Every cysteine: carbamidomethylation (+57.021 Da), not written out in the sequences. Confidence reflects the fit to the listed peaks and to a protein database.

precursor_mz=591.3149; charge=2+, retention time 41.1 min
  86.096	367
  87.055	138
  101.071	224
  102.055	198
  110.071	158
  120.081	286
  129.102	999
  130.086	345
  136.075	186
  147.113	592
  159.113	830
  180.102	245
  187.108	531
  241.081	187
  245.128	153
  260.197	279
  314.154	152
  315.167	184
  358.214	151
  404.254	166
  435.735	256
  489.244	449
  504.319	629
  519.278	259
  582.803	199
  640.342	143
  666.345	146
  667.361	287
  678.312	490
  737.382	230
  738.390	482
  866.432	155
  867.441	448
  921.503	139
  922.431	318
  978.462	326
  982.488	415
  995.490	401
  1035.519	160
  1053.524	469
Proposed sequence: KADEAYPFLK
Probability correct: 99%
Lower-ranked matches: -
Formula: C56H84N12O16 | Calculated mass: 1180.6128 Da | Bond coverage: 6 of 9 | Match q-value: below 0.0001 | From protein: Eukaryotic translation initiation factor 3 subunit M (TGME49_217820, A0A125YQV0) | Order taken from the database: E4-Y6, P7-F8
Matched peaks: immonium L/I (86.096), immonium E (102.055), immonium F (120.081), y1-H2O (129.102), y1-NH3 (130.086), immonium Y (136.075), y1 (147.113), y2 (260.197), b3 (315.167), int(PFL) (358.214), y4 (504.319), precursor-NH3(2+) (582.803), b6 (678.312), b8 (922.431), y8 (982.488), b9 (1035.519), y9 (1053.524)
Likely also present: SVQEAFDASVK, 2+, precursor 590.80. Ions: b2 (187.108), y4 (404.254), y5 (519.278), y6 (666.345), y7 (737.382), y8 (866.432)

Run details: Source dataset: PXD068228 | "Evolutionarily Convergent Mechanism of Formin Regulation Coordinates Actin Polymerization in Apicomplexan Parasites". In terms of species, the sample is from Toxoplasma gondii ME49. The sample: strain: ME49; extract: in-gel tryptic digest. The protease here was trypsin. Data were collected on Orbitrap Eclipse.